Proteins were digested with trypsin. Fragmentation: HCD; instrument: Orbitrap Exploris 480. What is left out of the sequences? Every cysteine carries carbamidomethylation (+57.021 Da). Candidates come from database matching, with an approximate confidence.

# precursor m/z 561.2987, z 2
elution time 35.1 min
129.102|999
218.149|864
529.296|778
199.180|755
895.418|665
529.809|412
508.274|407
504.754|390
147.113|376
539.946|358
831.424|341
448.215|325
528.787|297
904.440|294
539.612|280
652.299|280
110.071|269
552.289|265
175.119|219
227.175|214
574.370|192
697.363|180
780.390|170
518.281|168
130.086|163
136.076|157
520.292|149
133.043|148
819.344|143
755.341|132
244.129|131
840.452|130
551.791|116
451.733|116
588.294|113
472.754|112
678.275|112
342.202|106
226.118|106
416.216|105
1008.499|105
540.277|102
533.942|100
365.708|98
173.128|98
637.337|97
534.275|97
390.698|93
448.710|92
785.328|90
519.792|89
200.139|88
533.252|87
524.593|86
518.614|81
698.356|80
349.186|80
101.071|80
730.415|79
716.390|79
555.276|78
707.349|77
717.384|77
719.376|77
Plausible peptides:
  LLDKTM(ox)ADAK [99%]
Modifications: oxidation on M6; Formula: C47H84N12O17S; Monoisotopic mass: 1120.5798 Da; Precursor mass error: +2.7 ppm; Intensity explained: 56%; Bonds covered: 6 of 9; Observed mass: 1120.583 Da
Fragment annotation:
  129.102 y1-H2O
  218.149 y2
  529.296 p-CH4SO^2+
  199.180 a2
  895.418 y8
  504.754 y9^2+
  147.113 y1
  831.424 y8-CH4SO
  448.215 y8^2+
  904.440 b8
  652.299 y6
  552.289 p-H2O^2+
  227.175 b2
  780.390 y7
  130.086 y1-NH3
  588.294 y6-CH4SO
  472.754 y9-CH4SO^2+
  342.202 b3
  416.216 y8-CH4SO^2+
  1008.499 y9
  390.698 y7^2+
  200.139 y2-H2O
  716.390 y7-CH4SO